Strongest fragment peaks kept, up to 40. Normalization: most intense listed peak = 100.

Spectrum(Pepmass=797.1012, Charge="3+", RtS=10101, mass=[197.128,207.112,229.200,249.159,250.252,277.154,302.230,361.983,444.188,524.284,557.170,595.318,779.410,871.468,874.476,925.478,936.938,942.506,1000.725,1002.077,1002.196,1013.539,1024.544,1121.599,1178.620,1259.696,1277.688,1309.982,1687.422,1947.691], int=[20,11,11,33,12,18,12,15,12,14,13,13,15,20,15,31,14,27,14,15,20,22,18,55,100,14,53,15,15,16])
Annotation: none made
Top hit: unidentified

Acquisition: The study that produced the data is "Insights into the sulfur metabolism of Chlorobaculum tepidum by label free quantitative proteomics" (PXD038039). The sample material stems from Chlorobaculum tepidum TLS. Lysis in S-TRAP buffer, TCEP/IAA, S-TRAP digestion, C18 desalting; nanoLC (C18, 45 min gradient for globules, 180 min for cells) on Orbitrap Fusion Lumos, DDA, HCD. Experimental condition: material: whole cell lysate; time: 40 hours post incubation. The sample was digested using trypsin. Fragmentation by HCD.